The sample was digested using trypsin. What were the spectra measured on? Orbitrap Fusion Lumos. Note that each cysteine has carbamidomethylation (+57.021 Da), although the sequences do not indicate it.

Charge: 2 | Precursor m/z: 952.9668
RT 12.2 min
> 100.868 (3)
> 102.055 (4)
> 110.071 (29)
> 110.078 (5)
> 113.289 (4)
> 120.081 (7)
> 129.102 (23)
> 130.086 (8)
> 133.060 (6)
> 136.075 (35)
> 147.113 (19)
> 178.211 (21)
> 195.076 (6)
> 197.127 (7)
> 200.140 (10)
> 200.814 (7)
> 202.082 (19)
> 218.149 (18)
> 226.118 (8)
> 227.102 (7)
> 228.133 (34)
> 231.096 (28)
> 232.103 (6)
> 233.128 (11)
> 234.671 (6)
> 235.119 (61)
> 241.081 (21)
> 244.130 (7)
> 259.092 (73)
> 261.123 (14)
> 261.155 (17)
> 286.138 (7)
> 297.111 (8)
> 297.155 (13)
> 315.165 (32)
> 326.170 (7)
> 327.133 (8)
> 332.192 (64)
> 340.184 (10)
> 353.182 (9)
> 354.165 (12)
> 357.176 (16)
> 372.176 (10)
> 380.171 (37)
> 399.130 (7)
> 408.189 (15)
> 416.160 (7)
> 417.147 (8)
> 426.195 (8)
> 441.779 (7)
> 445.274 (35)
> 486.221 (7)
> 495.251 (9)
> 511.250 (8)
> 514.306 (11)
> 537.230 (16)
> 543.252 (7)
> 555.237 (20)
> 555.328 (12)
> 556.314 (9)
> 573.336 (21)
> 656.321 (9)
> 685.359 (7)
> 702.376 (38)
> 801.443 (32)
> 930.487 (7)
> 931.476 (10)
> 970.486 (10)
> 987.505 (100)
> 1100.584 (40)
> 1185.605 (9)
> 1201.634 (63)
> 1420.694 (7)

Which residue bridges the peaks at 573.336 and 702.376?
The observed gap, 129.040, agrees with the residue mass of glutamate (E), 129.043.

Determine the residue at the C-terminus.
K, lysine.

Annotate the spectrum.
147.113 y1 +K; 218.149 y2 +A; 332.192 y3 +N; 445.274 y4 +L; 573.336 y5 +Q; 702.376 y6 +E; 801.443 y7 +V; 930.487 y8 +E; 987.505 y9 +G; 1100.584 y10 +L; 1201.634 y11 +T; 259.092 b2 +EE; 372.176 b3 +L; 486.221 b4 +N; 129.102 y1-H2O; 130.086 y1-NH3; 200.140 y2-H2O; 315.165 y3-NH3; 556.314 y5-NH3; 685.359 y6-NH3; 970.486 y9-NH3; 241.081 b2-H2O; 354.165 b3-H2O; 555.237 b5-H2O; 102.055 a1; 231.096 a2; 202.082 int. NS; 228.133 int. LN; 286.138 int. GEV; 357.176 int. ELN

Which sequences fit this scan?
1) EELNSMTLGEVEQLNAK 0.99

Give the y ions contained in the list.
y1, y2, y3, y4, y5, y6, y7, y8, y9, y10 and y11.

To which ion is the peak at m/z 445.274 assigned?
m/z 445.274 is assigned as y4, that is, the last 4 residues (LNAK), charge 1+.

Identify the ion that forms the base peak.
For m/z 987.505, the assignment is y9: the last 9 residues (GEVEQLNAK), charge 1+.